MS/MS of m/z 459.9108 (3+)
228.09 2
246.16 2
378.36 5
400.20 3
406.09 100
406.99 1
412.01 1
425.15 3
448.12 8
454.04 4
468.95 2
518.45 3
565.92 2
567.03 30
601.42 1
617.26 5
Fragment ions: b3 at 246.16, y10^3+ at 378.36, y11-18^3+ at 406.09, y8^2+ at 468.95, y9^2+ at 518.45, y10^2+ at 567.03, y11^2+ at 617.26
Proposed peptide: SGTPVSFTFHLGK - very strong
Mods: none | Chemical formula: C64H96N16O18 | Monoisotopic mass: 1376.7089 Da | Precursor error: +1.2 ppm | Intensity explained: 86% | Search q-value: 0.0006 | Precursor neutral mass: 1376.711 Da | Order not shown by the fragments: S1-G2, S6-K13

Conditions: Species in the dataset: Bathymodiolus thermophilus and Bathymodiolus azoricus. Experimental condition: material: gill tissue. Protease: trypsin. Fragment m/z values are accurate only to about 0.5.